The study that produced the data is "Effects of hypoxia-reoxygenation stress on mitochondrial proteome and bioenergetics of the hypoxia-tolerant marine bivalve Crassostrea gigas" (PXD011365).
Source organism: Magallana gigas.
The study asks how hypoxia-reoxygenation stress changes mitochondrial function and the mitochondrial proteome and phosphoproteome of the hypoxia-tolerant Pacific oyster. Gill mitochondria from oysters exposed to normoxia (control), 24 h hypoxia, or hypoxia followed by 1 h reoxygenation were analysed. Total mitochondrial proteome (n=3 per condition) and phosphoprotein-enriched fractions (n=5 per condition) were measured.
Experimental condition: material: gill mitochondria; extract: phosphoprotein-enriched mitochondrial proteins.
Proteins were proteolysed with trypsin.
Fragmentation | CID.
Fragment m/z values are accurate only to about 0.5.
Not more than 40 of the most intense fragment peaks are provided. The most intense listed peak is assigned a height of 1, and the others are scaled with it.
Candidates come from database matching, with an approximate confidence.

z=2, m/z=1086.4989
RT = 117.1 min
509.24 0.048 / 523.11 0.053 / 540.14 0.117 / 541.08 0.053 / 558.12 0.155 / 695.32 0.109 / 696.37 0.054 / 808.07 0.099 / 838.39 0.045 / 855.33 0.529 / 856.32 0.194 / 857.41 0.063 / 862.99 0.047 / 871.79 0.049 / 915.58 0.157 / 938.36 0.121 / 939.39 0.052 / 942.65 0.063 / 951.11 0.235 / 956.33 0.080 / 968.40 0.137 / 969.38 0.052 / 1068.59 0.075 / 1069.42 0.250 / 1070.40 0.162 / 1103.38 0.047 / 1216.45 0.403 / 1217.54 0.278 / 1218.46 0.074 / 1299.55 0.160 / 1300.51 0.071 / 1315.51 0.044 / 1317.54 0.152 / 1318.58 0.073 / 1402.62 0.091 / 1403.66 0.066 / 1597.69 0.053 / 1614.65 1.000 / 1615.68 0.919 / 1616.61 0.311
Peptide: no reliable match